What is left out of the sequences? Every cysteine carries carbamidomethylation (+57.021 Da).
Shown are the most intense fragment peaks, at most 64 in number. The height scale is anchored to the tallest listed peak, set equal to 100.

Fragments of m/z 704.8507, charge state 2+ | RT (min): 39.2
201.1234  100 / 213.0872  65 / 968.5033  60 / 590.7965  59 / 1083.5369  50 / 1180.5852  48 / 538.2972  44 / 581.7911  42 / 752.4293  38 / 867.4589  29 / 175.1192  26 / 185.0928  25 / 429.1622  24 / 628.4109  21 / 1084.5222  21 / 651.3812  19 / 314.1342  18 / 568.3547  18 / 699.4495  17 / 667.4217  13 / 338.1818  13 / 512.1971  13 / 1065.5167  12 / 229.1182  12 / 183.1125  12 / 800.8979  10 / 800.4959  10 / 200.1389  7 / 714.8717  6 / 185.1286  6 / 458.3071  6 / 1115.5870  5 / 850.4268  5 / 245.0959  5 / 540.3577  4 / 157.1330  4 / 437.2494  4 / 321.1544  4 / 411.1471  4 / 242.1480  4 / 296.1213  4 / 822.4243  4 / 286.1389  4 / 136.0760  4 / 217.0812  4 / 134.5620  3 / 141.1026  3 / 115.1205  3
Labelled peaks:
ion	m/z
immonium Y	136.0760
y1	175.1192
int. PD-28	185.0928
a2	201.1234
int. PD	213.0872
int. DT	217.0812
b2	229.1182
int. PDT-18	296.1213
int. PDT	314.1342
y2-17	321.1544
y2	338.1818
int. PDTD	429.1622
y3	437.2494
y4	538.2972
y10-18^2	581.7911
y10^2	590.7965
y5	651.3812
y6	752.4293
y7-17	850.4268
y7	867.4589
y8	968.5033
y9-18	1065.5167
y9	1083.5369
y10	1180.5852
Matches:
1. DLPDTDTITVYR | almost certain, 99%
Modified residues: none | Chemical formula: C61H97N15O23 | Calculated mass: 1407.6882 Da | Precursor error: -0.9 ppm | Explained intensity: 78% | Backbone bonds with an ion: 10 of 11 | Source protein: Threonine--tRNA ligase (thrS, B8GZS7) | Residues: 167-178 | Taxon: Caulobacter vibrioides | Precursor neutral mass: 1407.687 Da | Order taken from the database: D1-L2

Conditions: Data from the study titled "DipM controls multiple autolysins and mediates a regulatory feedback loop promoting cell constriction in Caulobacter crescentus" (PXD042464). The sample was prepared from Caulobacter vibrioides. Sample details: strain: NA1000 derivative; material: cells; extract: anti-FLAG co-immunoprecipitation after formaldehyde crosslinking. Protein digestion was performed with trypsin. Mass spectrometer Q Exactive Plus, fragmentation HCD.